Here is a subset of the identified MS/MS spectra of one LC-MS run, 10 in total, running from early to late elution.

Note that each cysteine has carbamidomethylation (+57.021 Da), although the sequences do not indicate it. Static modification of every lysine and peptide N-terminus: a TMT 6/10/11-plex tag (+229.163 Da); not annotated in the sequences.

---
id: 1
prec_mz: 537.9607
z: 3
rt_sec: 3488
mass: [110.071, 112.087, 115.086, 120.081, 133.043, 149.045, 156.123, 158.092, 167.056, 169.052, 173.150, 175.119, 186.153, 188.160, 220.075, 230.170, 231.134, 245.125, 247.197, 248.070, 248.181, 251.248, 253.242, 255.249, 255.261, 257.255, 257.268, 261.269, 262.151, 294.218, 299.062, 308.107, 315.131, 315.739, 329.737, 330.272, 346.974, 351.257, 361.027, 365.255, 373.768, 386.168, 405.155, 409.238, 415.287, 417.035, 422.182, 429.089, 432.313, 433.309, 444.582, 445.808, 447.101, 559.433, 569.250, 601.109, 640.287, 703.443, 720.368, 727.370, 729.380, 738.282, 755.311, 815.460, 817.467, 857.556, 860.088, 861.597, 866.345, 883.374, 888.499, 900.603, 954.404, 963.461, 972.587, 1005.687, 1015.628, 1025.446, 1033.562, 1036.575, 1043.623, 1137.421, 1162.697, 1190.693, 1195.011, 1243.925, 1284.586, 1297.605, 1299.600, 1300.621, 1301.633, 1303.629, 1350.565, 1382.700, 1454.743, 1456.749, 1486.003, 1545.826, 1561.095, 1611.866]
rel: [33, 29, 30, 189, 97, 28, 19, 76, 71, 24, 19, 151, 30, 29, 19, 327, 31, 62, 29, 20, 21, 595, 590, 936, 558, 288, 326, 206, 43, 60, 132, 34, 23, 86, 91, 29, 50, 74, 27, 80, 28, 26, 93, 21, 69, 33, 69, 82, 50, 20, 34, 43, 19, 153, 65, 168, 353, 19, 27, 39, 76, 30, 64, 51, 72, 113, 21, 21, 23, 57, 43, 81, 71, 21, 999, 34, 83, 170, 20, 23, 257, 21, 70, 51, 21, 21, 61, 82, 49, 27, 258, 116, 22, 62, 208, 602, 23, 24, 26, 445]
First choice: KAAQDAFCSR
Estimated confidence: 0.99
Formula: C63[13C]8H116N18[15N]2O20S
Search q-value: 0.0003
Annotation: 112.087 immonium R-17, 120.081 immonium F, 133.043 immonium C(cam), 158.092 y1-17, 175.119 y1, 230.170 tag ion, 245.125 y2-17, 262.151 y2, 294.218 b1(2+), 315.131 internal AQD, 329.737 b2(2+), 365.255 b3(2+), 386.168 internal AAQD, 405.155 y3-17, 422.182 y3, 559.433 a1, 569.250 y4, 640.287 y5, 738.282 y6-17, 755.311 y6, 857.556 b4, 866.345 y7-17, 883.374 y7, 954.404 y8, 972.587 b5, 1015.628 a6, 1025.446 y9, 1043.623 b6, 1162.697 a7, 1190.693 b7, 1611.866 parent

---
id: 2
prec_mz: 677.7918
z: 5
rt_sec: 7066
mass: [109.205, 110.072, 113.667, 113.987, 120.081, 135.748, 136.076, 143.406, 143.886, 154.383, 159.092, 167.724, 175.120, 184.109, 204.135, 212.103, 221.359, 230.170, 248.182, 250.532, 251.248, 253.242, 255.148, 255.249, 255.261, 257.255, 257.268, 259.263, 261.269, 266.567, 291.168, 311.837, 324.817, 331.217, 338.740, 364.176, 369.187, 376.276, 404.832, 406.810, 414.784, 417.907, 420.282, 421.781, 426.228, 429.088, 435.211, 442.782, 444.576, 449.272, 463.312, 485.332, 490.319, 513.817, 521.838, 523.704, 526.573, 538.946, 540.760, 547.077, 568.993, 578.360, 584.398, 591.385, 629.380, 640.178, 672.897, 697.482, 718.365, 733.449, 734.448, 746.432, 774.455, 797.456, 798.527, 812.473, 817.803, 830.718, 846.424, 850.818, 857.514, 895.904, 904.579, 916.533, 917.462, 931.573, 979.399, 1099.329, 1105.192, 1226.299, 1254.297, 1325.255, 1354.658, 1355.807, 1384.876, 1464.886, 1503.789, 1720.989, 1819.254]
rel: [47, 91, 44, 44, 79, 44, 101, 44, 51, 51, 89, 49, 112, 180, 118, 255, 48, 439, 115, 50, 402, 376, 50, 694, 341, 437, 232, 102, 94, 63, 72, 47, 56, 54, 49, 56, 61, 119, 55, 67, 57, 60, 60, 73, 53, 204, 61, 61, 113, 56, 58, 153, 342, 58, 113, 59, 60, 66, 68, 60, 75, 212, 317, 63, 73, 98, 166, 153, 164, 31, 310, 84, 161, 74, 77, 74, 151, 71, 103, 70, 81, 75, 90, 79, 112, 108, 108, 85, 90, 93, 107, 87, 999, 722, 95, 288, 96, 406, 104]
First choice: TPGKTVTNSFTIGKEAEITTMGGK
Estimated confidence: 0.90
Formula: C138[13C]16H258N32[15N]4O45S
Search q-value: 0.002
Organism: Cyprinodon variegatus
Annotation: 120.081 immonium F, 230.170 tag ion, 331.217 b1, 376.276 y1, 421.781 b4(2+), 490.319 y3, 521.838 b6(2+), 629.380 b8(2+), 672.897 b9(2+), 746.432 b10(2+)

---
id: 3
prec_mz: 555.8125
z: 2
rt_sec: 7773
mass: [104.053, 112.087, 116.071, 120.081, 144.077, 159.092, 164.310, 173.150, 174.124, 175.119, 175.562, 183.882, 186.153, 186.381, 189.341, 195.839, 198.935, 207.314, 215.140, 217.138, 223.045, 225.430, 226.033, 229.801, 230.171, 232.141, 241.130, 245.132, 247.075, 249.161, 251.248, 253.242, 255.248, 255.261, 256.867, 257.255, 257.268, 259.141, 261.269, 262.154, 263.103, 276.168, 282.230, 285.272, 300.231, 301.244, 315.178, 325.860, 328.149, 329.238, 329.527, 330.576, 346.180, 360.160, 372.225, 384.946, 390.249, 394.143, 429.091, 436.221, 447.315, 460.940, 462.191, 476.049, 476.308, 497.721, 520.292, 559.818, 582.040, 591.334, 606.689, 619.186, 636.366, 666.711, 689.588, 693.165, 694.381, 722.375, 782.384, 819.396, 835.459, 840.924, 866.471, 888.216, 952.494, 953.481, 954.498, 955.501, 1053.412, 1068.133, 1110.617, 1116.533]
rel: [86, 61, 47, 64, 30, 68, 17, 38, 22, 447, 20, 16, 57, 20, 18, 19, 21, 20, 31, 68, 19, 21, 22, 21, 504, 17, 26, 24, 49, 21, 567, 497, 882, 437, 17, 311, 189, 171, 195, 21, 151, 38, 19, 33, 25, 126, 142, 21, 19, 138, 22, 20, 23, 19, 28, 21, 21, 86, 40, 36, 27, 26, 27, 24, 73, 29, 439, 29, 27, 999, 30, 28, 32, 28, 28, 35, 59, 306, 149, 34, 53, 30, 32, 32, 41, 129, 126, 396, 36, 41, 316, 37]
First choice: VFDMLTR
Estimated confidence: 0.95
Formula: C47[13C]4H84N11[15N]O13S
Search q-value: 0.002
Organism: Cyprinodon variegatus
Annotation: 104.053 immonium M, 112.087 immonium R-17, 120.081 immonium F, 175.119 y1, 230.171 tag ion, 259.141 y2-17, 276.168 y2, 301.244 a1, 329.238 b1, 346.180 internal MLT, 360.160 internal DML, 372.225 y3-17, 394.143 internal FDM, 476.308 b2, 520.292 y4, 591.334 b3, 694.381 a4, 722.375 b4, 782.384 y6, 835.459 b5, 1110.617 parent

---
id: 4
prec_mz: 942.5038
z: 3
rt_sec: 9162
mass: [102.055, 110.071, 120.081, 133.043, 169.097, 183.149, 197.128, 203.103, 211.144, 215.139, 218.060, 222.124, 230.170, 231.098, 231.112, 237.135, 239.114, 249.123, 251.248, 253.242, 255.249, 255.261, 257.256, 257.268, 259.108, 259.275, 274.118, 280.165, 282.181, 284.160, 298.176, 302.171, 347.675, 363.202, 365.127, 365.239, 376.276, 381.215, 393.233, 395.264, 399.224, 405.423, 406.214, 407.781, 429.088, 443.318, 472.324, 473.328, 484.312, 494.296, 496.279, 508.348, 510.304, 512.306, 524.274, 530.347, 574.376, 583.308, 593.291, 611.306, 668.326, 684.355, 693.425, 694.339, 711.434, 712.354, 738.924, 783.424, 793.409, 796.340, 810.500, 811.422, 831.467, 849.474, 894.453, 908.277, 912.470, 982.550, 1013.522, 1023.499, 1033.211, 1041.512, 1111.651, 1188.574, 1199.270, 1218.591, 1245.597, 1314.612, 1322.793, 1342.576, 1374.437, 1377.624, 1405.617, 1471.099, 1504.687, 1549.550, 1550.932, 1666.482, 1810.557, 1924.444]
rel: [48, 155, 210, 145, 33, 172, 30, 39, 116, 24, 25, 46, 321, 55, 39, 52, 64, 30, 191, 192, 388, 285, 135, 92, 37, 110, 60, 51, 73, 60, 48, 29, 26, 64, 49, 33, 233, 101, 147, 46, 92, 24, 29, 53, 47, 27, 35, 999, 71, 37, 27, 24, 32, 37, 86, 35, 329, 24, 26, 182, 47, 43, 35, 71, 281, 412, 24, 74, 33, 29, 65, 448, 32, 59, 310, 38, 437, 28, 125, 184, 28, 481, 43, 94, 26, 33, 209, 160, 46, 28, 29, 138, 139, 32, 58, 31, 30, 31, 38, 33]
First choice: YMSTVTEFGCVPISTLVHTPK
Estimated confidence: 0.99
Formula: C122[13C]8H207N27[15N]2O36S2
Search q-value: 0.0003
Annotation: 102.055 immonium E, 110.071 immonium H, 120.081 immonium F, 133.043 immonium C(cam), 183.149 internal PI-28, 197.128 internal VP, 203.103 internal TE-28, 211.144 internal PI, 215.139 internal TL, 218.060 internal GC, 230.170 tag ion, 231.098 internal TE, 237.135 internal VH, 239.114 internal HT, 280.165 internal PIS-18, 284.160 internal TVT-18, 298.176 internal PIS, 302.171 internal TVT, 365.127 internal FGC, 365.239 a1, 376.276 y1, 393.233 b1, 399.224 internal PIST, 473.328 y2, 496.279 a2, 512.306 internal PISTL, 524.274 b2, 574.376 y3, 583.308 a3, 593.291 b3-18, 611.306 b3, 684.355 a4, 693.425 y4-18, 694.339 b4-18, 711.434 y4, 712.354 b4, 783.424 a5, 793.409 b5-18, 810.500 y5, 811.422 b5, 894.453 b6-18, 912.470 b6, 1013.522 a7, 1023.499 b7-18, 1041.512 b7, 1188.574 b8, 1245.597 b9, 1504.687 b11

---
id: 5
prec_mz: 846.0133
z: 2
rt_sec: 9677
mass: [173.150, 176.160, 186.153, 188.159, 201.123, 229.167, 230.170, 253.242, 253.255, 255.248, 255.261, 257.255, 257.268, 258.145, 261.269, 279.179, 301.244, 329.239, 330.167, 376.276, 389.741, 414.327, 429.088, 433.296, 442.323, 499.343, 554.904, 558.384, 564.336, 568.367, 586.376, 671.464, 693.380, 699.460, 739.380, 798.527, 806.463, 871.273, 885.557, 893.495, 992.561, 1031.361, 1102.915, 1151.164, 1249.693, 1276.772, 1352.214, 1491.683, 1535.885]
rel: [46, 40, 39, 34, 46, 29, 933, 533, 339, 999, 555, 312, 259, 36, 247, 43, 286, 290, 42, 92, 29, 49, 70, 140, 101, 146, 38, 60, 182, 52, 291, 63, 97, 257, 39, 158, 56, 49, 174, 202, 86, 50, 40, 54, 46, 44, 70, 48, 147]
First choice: VLGSLVSLEMGK
Estimated confidence: 0.99
Formula: C70[13C]8H137N15[15N]2O21S
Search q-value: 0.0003
Organism: Cyprinodon variegatus
Annotation: 230.170 tag ion, 258.145 internal LGS, 301.244 a1, 329.239 b1, 330.167 internal SLE, 376.276 y1, 414.327 a2, 433.296 y2, 442.323 b2, 499.343 b3, 558.384 a4, 564.336 y3, 568.367 b4-18, 586.376 b4, 671.464 a5, 693.380 y4, 699.460 b5, 798.527 b6, 806.463 y5, 885.557 b7, 893.495 y6, 992.561 y7, 1249.693 y10

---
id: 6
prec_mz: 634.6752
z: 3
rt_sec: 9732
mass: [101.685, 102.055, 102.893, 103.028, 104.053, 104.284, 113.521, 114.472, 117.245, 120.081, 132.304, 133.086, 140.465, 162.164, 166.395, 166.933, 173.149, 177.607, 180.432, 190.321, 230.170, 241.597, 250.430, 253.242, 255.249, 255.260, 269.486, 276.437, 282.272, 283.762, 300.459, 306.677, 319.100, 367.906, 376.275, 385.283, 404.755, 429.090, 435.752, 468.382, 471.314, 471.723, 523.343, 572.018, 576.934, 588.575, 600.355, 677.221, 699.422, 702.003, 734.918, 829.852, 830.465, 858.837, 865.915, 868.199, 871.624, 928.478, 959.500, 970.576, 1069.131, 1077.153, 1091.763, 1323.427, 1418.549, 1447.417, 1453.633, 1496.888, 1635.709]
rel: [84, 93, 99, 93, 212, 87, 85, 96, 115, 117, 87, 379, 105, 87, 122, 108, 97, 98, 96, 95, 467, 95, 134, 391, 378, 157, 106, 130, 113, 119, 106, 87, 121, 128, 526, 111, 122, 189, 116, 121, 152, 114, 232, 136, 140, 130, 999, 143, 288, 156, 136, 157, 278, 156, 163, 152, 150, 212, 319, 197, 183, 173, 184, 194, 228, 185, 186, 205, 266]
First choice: IQEVMEMTSTFK
Estimated confidence: 0.99
Formula: C78[13C]8H142N16[15N]2O25S2
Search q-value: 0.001
Organism: Cyprinodon variegatus
Annotation: 102.055 immonium E, 104.053 immonium M, 120.081 immonium F, 230.170 tag ion, 376.275 y1, 471.314 b2, 523.343 y2, 600.355 b3, 699.422 b4, 830.465 b5, 959.500 b6

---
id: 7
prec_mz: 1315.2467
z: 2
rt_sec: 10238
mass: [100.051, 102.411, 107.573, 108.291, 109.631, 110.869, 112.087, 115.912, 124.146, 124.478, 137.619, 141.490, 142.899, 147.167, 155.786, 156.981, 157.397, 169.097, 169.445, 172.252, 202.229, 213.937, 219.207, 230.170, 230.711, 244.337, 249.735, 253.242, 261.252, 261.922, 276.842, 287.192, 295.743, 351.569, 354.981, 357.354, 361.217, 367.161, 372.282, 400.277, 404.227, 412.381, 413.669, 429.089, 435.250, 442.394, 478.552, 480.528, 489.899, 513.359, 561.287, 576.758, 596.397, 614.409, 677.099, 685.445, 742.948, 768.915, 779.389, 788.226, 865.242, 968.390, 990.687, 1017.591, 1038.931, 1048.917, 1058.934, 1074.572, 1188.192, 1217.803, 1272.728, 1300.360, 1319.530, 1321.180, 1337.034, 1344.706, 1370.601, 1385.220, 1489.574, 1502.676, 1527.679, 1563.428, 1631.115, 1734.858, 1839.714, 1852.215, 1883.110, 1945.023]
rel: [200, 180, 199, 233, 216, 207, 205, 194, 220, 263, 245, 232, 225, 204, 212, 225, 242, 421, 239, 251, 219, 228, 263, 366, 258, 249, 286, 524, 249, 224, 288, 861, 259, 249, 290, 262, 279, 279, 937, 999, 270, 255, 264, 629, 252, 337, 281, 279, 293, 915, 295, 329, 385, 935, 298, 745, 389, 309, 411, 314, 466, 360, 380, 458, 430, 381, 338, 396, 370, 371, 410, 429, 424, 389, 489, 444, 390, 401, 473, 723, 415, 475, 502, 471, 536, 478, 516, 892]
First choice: GIITAPAYPASEASLNIIITGATR
Estimated confidence: 0.90
Formula: C115[13C]4H198N29[15N]O36
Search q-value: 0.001
Organism: Cyprinodon variegatus
Annotation: 112.087 immonium R-17, 230.170 tag ion, 287.192 b1, 372.282 a2, 400.277 b2, 404.227 y4, 513.359 b3, 596.397 b4-18, 614.409 b4, 685.445 b5

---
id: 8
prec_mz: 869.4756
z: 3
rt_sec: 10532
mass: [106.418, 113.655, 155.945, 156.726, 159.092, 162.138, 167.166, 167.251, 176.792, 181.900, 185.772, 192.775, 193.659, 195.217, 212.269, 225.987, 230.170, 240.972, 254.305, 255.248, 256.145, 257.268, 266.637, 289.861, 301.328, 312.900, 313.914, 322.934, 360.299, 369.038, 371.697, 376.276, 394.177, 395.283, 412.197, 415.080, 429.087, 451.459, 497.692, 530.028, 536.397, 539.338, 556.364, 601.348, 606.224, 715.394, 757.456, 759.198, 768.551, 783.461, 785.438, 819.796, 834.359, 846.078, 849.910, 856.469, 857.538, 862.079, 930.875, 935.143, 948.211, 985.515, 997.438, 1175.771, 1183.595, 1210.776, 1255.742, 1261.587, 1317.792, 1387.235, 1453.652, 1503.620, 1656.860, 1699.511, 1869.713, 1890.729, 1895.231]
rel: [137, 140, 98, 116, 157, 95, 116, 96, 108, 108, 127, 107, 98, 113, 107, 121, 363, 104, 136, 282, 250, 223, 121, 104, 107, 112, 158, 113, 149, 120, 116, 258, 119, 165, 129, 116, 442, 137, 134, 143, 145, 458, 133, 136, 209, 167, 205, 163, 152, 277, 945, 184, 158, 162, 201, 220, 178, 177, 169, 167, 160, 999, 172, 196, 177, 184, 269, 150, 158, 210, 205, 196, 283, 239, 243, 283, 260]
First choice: IVGGNDAEVASAPWQVMLYK
Estimated confidence: 0.90
Formula: C113[13C]8H190N26[15N]2O33S
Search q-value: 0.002
Annotation: 159.092 immonium W, 230.170 tag ion, 376.276 y1, 412.197 internal PWQ, 539.338 y2, 556.364 b4, 783.461 y4, 785.438 b6, 856.469 b7, 985.515 b8

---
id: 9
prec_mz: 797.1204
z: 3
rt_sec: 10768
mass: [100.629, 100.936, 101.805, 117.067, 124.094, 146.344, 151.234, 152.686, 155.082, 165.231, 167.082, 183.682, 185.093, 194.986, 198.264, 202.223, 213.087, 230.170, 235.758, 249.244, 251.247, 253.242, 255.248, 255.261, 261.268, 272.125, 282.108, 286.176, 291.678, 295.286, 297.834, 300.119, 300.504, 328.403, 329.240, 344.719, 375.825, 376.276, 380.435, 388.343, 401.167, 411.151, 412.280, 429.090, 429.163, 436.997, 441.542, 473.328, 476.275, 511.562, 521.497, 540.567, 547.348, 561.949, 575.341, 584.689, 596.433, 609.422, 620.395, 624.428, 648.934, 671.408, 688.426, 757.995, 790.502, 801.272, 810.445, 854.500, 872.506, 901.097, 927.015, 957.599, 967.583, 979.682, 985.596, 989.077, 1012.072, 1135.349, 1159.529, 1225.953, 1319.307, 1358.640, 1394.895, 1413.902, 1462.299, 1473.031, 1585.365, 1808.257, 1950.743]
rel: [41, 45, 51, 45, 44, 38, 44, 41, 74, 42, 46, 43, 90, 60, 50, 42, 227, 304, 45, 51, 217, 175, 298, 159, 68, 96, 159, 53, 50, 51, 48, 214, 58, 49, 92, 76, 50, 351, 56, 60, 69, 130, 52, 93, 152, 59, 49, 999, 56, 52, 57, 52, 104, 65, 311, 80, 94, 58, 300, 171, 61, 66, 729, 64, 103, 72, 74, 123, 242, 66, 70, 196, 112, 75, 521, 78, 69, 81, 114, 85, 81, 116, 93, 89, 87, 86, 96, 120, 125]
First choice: VM[+15.9949]VIPSLPDSEATALFPK
Estimated confidence: 0.99
Formula: C104[13C]8H183N21[15N]2O31S
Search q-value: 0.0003
Organism: Cyprinodon variegatus
Annotation: 230.170 tag ion, 282.108 internal PDS-18, 286.176 internal TAL, 300.119 internal PDS, 329.240 b1, 376.276 y1, 429.163 internal PDSE, 473.328 y2, 476.275 b2, 547.348 a3, 575.341 b3, 620.395 y3, 624.428 b4-64, 688.426 b4, 854.500 b6-18, 872.506 b6, 957.599 a7, 967.583 b7-18, 985.596 b7

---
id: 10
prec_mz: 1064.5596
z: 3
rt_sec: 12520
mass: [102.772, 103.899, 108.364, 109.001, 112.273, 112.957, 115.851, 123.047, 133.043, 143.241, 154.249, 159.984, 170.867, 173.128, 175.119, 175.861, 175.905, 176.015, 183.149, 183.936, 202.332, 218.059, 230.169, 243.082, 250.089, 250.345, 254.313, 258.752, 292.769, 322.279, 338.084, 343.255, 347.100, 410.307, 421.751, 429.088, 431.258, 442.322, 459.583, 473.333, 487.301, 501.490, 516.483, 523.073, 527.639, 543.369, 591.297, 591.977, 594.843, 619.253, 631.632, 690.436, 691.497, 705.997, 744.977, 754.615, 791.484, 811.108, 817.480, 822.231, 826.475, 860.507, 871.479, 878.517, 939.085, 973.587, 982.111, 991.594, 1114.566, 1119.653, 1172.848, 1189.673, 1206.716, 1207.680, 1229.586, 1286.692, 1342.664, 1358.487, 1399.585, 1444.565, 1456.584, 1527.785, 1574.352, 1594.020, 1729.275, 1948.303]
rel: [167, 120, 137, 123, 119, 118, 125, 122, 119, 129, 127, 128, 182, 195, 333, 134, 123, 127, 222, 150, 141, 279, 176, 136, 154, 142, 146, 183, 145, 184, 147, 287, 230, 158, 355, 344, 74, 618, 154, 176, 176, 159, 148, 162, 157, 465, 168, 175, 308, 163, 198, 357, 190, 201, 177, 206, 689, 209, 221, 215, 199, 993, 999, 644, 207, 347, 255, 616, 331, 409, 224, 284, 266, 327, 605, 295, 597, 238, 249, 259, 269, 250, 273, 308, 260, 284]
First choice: LVTFTSLQSLGCEALLDNEPLMNQLR
Estimated confidence: 0.99
Formula: C136[13C]4H232N35[15N]O44S2
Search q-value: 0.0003
Annotation: 133.043 immonium C(cam), 175.119 y1, 218.059 internal GC, 230.169 tag ion, 343.255 b1, 347.100 internal GCE, 442.322 b2, 543.369 b3, 690.436 b4, 791.484 b5, 860.507 b6-18, 871.479 y7, 878.517 b6, 973.587 b7-18, 991.594 b7, 1114.566 y9, 1119.653 b8, 1189.673 b9-17, 1229.586 y10, 1342.664 y11

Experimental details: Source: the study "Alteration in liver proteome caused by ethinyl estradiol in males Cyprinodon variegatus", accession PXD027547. The sample was prepared from Cyprinodon variegatus. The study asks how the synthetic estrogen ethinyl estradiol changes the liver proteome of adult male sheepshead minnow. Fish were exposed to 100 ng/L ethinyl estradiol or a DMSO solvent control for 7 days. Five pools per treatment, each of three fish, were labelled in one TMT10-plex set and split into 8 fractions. Experimental condition: run type: fraction series; material: liver; sex: male; TMT mix: 5 ethinyl estradiol 100 ng/L pools and 5 solvent control (DMSO) pools; time: 7 days exposure. Protease: trypsin. Source instrument: LTQ Orbitrap Elite.